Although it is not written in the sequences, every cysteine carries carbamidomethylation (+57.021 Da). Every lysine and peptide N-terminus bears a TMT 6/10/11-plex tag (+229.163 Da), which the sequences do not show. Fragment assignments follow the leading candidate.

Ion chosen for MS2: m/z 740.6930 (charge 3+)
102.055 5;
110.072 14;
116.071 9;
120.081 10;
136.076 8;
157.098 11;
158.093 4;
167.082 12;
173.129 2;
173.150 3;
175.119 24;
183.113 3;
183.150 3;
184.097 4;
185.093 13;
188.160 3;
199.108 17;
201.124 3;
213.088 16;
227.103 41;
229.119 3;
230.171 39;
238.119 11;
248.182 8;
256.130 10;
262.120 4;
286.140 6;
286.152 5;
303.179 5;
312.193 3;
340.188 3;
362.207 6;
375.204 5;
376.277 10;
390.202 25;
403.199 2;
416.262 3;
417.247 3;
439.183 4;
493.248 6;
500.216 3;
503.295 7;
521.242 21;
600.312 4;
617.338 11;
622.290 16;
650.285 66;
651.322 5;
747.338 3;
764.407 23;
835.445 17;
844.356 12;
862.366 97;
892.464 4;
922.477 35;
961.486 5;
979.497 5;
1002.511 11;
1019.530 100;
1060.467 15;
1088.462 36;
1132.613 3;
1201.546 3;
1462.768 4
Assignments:
ion	m/z
y1 +R	175.119
y2 +Q	303.179
y3 +L	416.262
y4 +S	503.295
y5 +N	617.338
y6 +F	764.407
y7 +A	835.445
y8 +S	922.477
y9 +P	1019.530
y10 +I	1132.613
b1 +C	390.202
b2 +M	521.242
b3 +E	650.285
b4 +P	747.338
b5 +D	862.366
b7 +PE	1088.462
b8 +I	1201.546
y1-NH3	158.093
y2-NH3	286.152
y5-NH3	600.312
y9-NH3	1002.511
b5-H2O	844.356
a1	362.207
a2	493.248
a3	622.290
a7	1060.467
internal-PS-CO	157.098
internal-PS-H2O	167.082
internal-SL-CO	173.129
internal-SL-H2O	183.113
internal-PS	185.093
internal-EP-CO	199.108
internal-SL	201.124
internal-PD	213.088
internal-EP	227.103
internal-PSA-H2O	238.119
internal-PSA	256.130
internal-FN	262.120
internal-PEI	340.188
internal-PSAF	403.199
internal-EPDP	439.183
imm. E	102.055
imm. F	120.081
intact tag	230.171
Potential peptides:
1. CMEPDPEIPSAFNSLQR (confidence 0.99)
PTMs: only the fixed ones | Mass error: +0.8 ppm | Intensity explained: 88% | Bond coverage: 15 of 16 | Organism: Homo sapiens | Precursor neutral mass: 2219.057 Da

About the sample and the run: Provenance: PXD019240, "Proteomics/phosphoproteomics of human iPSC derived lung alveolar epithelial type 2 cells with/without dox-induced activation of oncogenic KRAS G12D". Organism(s): Homo sapiens. Experimental condition: strain: iPSC line with NKX2-1 GFP and SFTPC tdTomato reporters; material: iPSC-derived alveolar epithelial type 2 cells; genotype: doxycycline-inducible KRAS G12D in AAVS1; extract: whole proteome; tmt mix: doxycycline vs vehicle. Protein digestion was performed with trypsin. Instrument: Q Exactive HF-X. These are deconvoluted peaks, so an ion of higher charge, the precursor included, can appear at its 1+ m/z.